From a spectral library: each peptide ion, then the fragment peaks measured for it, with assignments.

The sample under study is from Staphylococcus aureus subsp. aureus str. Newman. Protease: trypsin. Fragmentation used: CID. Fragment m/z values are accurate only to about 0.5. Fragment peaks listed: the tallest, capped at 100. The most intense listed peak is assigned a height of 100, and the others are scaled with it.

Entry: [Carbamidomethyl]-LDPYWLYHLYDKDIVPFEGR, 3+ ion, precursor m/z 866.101
286.20   2% b2 / 328.23   2% / 426.30   2% / 430.37   1% / 441.38   3% / 475.38   1% /
530.96   1% / 543.36   1% / 546.38   1% / 560.48   3% / 570.39   1% / 588.40   15% y10²⁺ or y5-NH3 /
605.37   16% y5 / 606.38   3% y5 isotope / 670.29   2% / 684.81   1% / 685.64   1% / 690.89   2% /
704.48   5% y6 / 705.37   2% y6 isotope / 726.57   2% / 747.81   1% / 748.65   2% / 771.43   54% y18³⁺ /
772.51   1% / 790.49   1% / 793.38   1% / 795.27   4% y13²⁺ / 800.34   2% / 804.71   4% /
805.70   1% / 810.09   4% / 817.60   1% / 818.58   1% / 827.88   2% / 831.13   1% /
832.10   2% / 833.30   2% / 838.55   1% / 840.36   2% / 845.32   1% / 848.21   1% /
848.89   3% / 851.05   2% / 851.76   5% / 854.23   10% / 854.98   2% / 855.99   2% /
876.46   1% / 877.37   2% / 890.71   3% b13²⁺ / 891.80   1% / 905.30   1% / 916.71   1% /
926.29   1% / 927.45   2% / 932.83   7% / 933.61   5% / 934.53   2% / 947.05   2% b14²⁺ /
947.76   2% / 960.33   2% / 961.06   1% / 973.57   2% / 974.95   2% / 982.29   2% /
983.10   2% / 985.89   1% / 996.83   3% b15²⁺ / 1000.87   1% / 1004.62   1% / 1013.47   2% /
1026.09   5% y16²⁺ / 1026.88   6% / 1033.04   1% / 1036.89   1% / 1040.96   2% / 1048.36   1% /
1050.35   2% / 1051.17   2% / 1056.50   1% / 1060.74   1% / 1078.54   1% / 1079.46   2% /
1083.82   2% / 1106.87   1% / 1108.09   4% / 1120.69   1% / 1147.52   2% / 1156.52   100% y18²⁺ /
1157.26   33% / 1172.05   1% / 1183.49   2% / 1213.91   8% y19²⁺ / 1214.75   2% / 1218.99   1% /
1251.74   1% / 1333.66   1% / 1706.93   2% / 1707.99   1%
Conf.: 85%